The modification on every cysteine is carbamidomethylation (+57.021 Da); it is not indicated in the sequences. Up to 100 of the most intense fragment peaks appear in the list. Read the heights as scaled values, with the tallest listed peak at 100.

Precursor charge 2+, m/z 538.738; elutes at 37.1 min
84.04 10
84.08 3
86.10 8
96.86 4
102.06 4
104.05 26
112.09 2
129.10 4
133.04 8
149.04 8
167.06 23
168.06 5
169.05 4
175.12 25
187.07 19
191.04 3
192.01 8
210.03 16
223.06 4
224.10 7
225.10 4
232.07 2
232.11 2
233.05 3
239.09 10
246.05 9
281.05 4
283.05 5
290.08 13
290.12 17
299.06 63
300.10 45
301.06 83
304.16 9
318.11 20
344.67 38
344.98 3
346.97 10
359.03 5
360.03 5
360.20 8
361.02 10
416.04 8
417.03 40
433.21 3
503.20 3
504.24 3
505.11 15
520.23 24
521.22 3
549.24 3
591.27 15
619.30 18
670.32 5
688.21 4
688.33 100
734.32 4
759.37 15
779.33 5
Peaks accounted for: 175.12 = y1 +R, 304.16 = y2 +E, 433.21 = y3 +E, 504.24 = y4 +A, 591.27 = y5 +S, 688.33 = y6 +P, 344.67 = y6^2, 759.37 = y7 +A, 187.07 = b2 +EG, 318.11 = b3 +M, 670.32 = y6-18, 300.10 = b3-18, 102.06 = a1, 290.12 = a3, 84.04 = immonium E-18, 104.05 = immonium M, 112.09 = immonium R-17
ID: EGMAPSAEER
Probability correct: 99%
Modified residues: none; Calculated monoisotopic mass: 1075.4604 Da; Intensity explained: 43%; Cleavages seen: 8 of 9; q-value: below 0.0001; Species: Pseudomonas aeruginosa

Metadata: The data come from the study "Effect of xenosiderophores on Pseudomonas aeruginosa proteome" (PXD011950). Sample: Pseudomonas aeruginosa PAO1. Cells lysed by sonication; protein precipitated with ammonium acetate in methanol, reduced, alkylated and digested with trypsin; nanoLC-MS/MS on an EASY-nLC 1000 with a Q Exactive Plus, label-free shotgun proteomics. Conditions of this sample: strain: PAO1; material: cell lysate; medium: iron-starvation medium. Cleavage enzyme: trypsin.